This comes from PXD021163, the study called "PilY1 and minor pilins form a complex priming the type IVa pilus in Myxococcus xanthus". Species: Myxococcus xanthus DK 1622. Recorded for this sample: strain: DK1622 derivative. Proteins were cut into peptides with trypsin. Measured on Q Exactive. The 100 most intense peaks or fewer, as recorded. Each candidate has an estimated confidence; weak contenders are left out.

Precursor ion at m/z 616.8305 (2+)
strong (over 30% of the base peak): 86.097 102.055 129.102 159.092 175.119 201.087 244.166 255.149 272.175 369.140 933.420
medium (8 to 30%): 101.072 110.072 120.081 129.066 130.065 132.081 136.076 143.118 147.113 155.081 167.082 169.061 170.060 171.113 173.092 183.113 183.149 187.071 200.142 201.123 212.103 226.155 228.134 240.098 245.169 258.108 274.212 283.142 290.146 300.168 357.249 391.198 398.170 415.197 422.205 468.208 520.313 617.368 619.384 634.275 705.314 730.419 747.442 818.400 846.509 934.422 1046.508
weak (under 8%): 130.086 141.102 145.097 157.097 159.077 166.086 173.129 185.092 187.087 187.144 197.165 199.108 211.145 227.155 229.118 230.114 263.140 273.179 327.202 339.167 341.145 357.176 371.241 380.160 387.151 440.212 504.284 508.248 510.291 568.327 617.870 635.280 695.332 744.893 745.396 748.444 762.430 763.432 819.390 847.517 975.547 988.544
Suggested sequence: EGAEVQVYLPK
Conf.: very strong, 99%
Modifications: none
Molecular formula: C56H89N13O18
Monoisotopic mass: 1231.6449 Da
Precursor mass error: +1.3 ppm
Bond coverage: 9 of 10
Protein match: Alpha-2-macroglobulin (MXAN_0585, Q1DES0)
Protein positions: 238-248
Stretches of unproven order: E1-G2
Ion assignments: y2+ (244.166) | L/I immonium (86.097) | y1-H2O+ (129.102) | b4-H2O+ (369.140) | a1+ (102.055) | y6+ (747.442) | Q immonium (101.072) | y3+ (357.249) | y1+ (147.113) | b2+ (187.071) | Y immonium (136.076) | y5+ (619.384) | y7+ (846.509) | b3+ (258.108) | y4+ (520.313) | b3-H2O+ (240.098) | y2-H2O+ (226.155) | int. QVY (391.198) | b2-H2O+ (169.061) | b5-H2O+ (468.208) | y6-NH3+ (730.419) | y2+ iso1 (245.169) | y6+ iso1 (748.444) | y7+ iso1 (847.517) | y1-NH3+ (130.086) | b4+ (387.151) | int. QVYL (504.284) | a2+ (159.077) | b7-H2O+ (695.332) | int. EVQ-H2O (339.167) | int. VQV (327.202) | a3+ (230.114) | y8+ (975.547) | int. EVQ (357.176)